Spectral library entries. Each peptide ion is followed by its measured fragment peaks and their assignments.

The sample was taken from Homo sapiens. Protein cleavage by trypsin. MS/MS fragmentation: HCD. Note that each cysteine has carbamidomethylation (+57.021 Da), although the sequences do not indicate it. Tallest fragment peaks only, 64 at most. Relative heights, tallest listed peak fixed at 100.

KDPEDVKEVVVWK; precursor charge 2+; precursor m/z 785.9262
120.081 4
129.103 46 y1-H2O
130.086 10 y1-NH3
136.076 9
147.113 15 y1
159.092 4 immonium W
175.119 5
184.073 12
199.108 10
209.092 12
213.087 8 internal DP
226.119 51 b2-H2O
227.103 14 b2-NH3
244.129 69 b2
249.123 8
272.172 67
277.119 7
288.171 4
298.156 8
315.182 5 y2-H2O
316.166 9 y2-NH3
333.192 94 y2
342.130 20 internal DPE
376.151 12
394.229 8
413.205 6
432.261 29 y3
441.196 14 internal PEDV
465.196 7
470.226 10 b4
479.262 4
518.330 7
522.219 20
531.327 17 y4
555.349 10
585.254 32 b5
592.345 7
630.398 14 y5
664.367 100 y11++
684.319 21 b6
712.875 4 b12++
713.370 10 y12-NH3++
721.880 28 y12++
741.426 8 y6-H2O
759.447 15 y6
776.919 6 parent-H2O++
777.417 14 parent-NH3++
793.388 4
794.392 5
797.403 4
812.415 7 b7
887.534 16 y7
896.465 9
986.602 23 y8
992.491 9
995.547 15
998.593 8
1040.526 11 b9
1101.632 15 y9
1139.596 19 b10
1181.619 4
1238.667 33 b11
1327.726 60 y11
1424.731 8 b12
Certainty: 99%